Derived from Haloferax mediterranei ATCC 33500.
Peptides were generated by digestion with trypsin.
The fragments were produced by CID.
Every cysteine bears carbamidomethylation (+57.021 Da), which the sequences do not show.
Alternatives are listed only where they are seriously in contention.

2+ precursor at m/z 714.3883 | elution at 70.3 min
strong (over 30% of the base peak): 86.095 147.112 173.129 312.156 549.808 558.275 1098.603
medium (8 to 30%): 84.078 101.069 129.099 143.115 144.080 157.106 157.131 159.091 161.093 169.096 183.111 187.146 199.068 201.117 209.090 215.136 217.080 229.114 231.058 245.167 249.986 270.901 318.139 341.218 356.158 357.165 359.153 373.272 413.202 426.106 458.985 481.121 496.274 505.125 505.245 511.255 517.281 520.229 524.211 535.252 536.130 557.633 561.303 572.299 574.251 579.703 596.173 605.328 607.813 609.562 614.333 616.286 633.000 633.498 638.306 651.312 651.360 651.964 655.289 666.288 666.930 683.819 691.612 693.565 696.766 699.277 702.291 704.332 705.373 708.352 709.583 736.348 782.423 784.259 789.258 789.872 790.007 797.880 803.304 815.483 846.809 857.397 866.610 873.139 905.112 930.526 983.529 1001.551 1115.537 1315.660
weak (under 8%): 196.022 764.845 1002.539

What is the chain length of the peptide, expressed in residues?
Its length is 13 residues.

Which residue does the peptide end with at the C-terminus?
Residue: lysine (K).

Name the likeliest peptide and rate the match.
LSEPADAEELLIK
Posterior probability: 99%
Other possibilities: nothing close

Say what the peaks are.
* 86.095 = imm L/I
* 147.112 = y1
* 173.129 = a2
* 183.111 = b2-H2O
* 312.156 = b3-H2O
* 549.808 = y10(2+)
* 605.328 = y11-H2O(2+)
* 614.333 = y11(2+)
* 705.373 = p-H2O(2+)
* 815.483 = y7
* 930.526 = y8
* 983.529 = y9-H2O
* 1001.551 = y9
* 1098.603 = y10